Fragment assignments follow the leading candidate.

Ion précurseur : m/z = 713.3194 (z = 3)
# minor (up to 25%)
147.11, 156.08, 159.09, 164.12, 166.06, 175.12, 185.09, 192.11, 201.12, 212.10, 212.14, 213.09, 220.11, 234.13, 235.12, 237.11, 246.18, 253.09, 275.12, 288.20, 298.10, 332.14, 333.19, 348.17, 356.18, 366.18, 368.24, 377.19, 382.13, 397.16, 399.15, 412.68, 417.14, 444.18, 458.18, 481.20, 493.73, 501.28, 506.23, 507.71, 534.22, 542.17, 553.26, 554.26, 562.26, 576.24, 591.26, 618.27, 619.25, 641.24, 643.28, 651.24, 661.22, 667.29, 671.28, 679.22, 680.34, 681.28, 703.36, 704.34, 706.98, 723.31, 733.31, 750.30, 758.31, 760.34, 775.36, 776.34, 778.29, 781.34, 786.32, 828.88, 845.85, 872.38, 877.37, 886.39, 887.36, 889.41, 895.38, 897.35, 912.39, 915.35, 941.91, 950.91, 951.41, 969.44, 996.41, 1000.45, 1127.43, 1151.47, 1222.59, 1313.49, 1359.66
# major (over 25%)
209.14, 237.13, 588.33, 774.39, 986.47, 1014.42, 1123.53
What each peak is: 704.34 [y6], 775.36 [y7 +A], 951.41 [y16++], 237.13 [b2 +HV], 366.18 [b3 +E], 481.20 [b4 +D], 618.27 [b5 +H], 778.29 [b6 +C[Carbamidomethyl]], 915.35 [b7 +H], 458.18 [b7++], 1014.42 [b8 +V], 507.71 [b8++], 1151.47 [b9 +H], 576.24 [b9++], 872.38 [y8-H2O], 969.44 [y9-H2O], 348.17 [b3-H2O], 897.35 [b7-H2O], 996.41 [b8-H2O], 209.14 [a2], 750.30 [a6], 887.36 [a7], 377.19 [internal GYR], 382.13 [internal EDH], 397.16 [internal C[Carbamidomethyl]HV], 399.15 [internal PDAD], 534.22 [internal HC[Carbamidomethyl]HV], 542.17 [internal EDHC[Carbamidomethyl]]
Peptide call: HVEDHC[Carbamidomethyl]HVHPDADGYRPP - firm
Calculated mass: 2136.9184 Da
Precursor mass error: +8.4 ppm
Explained intensity: 38%
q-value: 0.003
Order taken from the database: H1-V2, P10-D11, D13-P18

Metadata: The sample originates from Trichuris suis. Proteins were cut into peptides with trypsin. Data acquired on Q Exactive.